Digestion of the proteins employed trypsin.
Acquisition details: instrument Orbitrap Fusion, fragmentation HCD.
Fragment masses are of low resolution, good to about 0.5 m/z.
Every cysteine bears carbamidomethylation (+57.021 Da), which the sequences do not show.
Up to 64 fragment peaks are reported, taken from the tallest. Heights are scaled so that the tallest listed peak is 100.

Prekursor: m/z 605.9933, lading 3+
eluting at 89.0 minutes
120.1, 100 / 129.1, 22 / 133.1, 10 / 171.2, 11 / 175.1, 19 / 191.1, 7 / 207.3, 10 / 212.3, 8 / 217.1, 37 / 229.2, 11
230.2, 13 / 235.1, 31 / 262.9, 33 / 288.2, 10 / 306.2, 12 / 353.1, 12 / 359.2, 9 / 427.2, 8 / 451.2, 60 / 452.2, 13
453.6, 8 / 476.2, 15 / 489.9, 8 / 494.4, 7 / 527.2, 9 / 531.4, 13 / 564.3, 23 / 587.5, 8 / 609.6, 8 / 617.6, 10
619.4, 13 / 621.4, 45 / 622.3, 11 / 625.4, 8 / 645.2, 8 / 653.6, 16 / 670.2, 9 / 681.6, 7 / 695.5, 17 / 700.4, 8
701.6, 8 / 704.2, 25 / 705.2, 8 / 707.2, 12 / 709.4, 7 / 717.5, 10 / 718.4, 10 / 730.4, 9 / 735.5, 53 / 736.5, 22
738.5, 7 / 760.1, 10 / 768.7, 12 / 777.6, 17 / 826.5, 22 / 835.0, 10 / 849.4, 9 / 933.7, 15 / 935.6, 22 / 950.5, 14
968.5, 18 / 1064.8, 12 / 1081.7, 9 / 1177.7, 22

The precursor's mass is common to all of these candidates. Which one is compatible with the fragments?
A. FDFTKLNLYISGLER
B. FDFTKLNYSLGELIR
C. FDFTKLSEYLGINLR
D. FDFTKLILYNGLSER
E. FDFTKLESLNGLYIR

The answer is FDFTKLESLNGLYIR, option E. Count of matched b and y ions: 12 for A, 13 for B, 10 for C, 10 for D and 16 for E.

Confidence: 99%
Labelled peaks: immonium F 120.1 | y3+ 451.2 | y6+ 735.5 | y5+ 621.4 | b2+ 262.9 | a2+ 235.1 | y12++ 704.2 | y4+ 564.3 | y10+ 1177.7 | y6+ 13C 736.5 | y8+ 935.6 | y1+ 175.1 | b8+ 968.5 | y13++ 777.6 | y11++ 653.6 | y3+ 13C 452.2 | y9+ 1064.8 | y6-H2O+ 717.5 | y14++ 835.0 | y2+ 288.2 | b9+ 1081.7